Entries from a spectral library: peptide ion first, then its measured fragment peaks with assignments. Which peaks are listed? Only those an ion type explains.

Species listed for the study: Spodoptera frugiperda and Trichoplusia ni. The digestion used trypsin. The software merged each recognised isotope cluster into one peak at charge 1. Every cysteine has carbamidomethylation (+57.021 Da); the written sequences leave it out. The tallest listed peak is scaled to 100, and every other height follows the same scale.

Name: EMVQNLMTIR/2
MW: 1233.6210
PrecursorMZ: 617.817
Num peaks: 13
175.1194 34 y(1)+
233.0955 38 a(2)+
261.0912 37 b(2)+
389.2501 24 y(3)+
429.2313 6 y(7)-H2O++
520.2915 33 y(4)+
633.3757 26 y(5)+
697.3372 9 b(6)-H2O+
730.3995 7 y(6)-NH3+
747.4213 100 y(6)+
858.4532 25 y(7)-NH3+
875.4774 98 y(7)+
974.5396 74 y(8)+
Posterior probability: 90%
Other candidates: EMVQNLMITR (10%)

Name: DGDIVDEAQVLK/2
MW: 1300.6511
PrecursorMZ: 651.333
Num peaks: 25
129.1019 2 y(1)-H2O+
130.0867 3 y(1)-NH3+
145.0621 2 a(2)+
147.1129 10 y(1)+
173.0561 15 b(2)+
185.1643 3 int. IV-CO
213.1589 2 int. IV
215.1042 2 int. VD
260.1969 9 y(2)+
270.0714 3 b(3)-H2O+
288.0831 95 b(3)+
299.1729 2 int. AQV
329.1468 2 int. EAQ
344.1457 2 int. VDE
359.2661 7 y(3)+
373.1726 18 a(4)+
401.1669 17 b(4)+
415.1812 3 int. VDEA
444.1722 11 int. DEAQ
487.3229 9 y(4)+
558.3616 11 y(5)+
687.4037 15 y(6)+
802.4302 76 y(7)+
901.5005 100 y(8)+
1014.5830 14 y(9)+
Posterior probability: 99%

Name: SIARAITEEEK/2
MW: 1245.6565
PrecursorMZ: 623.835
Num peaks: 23
129.1025 3 y(1)-H2O+
130.0865 2 y(1)-NH3+
147.1131 5 y(1)+
173.1286 4 a(2)+
201.1234 1 b(2)+
258.1450 6 y(2)-H2O+
276.1558 5 y(2)+
387.1883 2 y(3)-H2O+
405.1980 2 y(3)+
534.2441 1 y(4)+
584.3890 1 a(6)+
612.3828 3 b(6)+
635.2864 2 y(5)+
713.4299 2 b(7)+
814.4753 1 a(8)+
842.4725 10 b(8)+
943.5220 5 a(9)+
971.5168 17 b(9)+
1029.5229 1 y(9)-NH3+
1046.5427 2 y(9)+
1072.5660 5 a(10)+
1100.5612 14 b(10)+
1246.6650 100 precursor+
Posterior probability: 99%